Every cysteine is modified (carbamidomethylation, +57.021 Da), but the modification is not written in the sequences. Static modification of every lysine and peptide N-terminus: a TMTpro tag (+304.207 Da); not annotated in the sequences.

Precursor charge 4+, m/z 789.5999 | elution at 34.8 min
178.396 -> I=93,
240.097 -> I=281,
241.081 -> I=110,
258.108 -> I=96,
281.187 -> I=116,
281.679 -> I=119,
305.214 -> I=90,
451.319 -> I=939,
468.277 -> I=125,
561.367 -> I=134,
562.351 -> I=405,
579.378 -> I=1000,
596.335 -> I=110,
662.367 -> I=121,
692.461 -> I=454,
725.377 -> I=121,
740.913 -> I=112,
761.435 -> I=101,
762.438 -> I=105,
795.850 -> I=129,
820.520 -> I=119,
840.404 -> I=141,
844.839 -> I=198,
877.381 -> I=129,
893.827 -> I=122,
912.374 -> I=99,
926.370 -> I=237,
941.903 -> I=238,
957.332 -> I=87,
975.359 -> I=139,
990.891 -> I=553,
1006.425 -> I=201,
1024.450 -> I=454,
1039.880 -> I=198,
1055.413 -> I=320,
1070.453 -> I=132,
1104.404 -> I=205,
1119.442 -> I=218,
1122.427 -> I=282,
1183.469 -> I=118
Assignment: YQEDS[Phospho]DPERS[Phospho]DYEEQQLQK (secure)
Mods: phosphorylation on S5 and phosphorylation on S10 | Chemical formula: C115[13C]14H199N29[15N]4O54P2 | Mass error: +1.2 ppm | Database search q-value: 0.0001 | Neutral mass: 3154.370 Da | Order not shown by the fragments: S5-D6, P7-D11
Fragment matches:
- 451.319: y1
- 579.378: y2
- 692.461: y3
- 820.520: y4
- 468.277: b1
- 596.335: b2
- 725.377: b3
- 840.404: b4
- 1122.427: b6
- 893.827: b11^2
- 975.359: b12^2
- 1039.880: b13^2
- 1104.404: b14^2
- 561.367: y2-H2O
- 562.351: y2-NH3
- 281.679: y2-NH3^2
- 1024.450: b6-H3PO4
- 844.839: b11-H3PO4^2
- 926.370: b12-H3PO4^2
- 990.891: b13-H3PO4^2
- 1055.413: b14-H3PO4^2
- 1119.442: b15-H3PO4^2
- 1183.469: b16-H3PO4^2
- 240.097: internal QE-H2O
- 258.108: internal QE
- 305.214: cleaved tag

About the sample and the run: Sample origin: Homo sapiens. Conditions of this sample: extract: phosphopeptide enrichment (Fe-NTA). Digestion protease: trypsin. Fragment spectra were generated by HCD and measured on Orbitrap Fusion Lumos.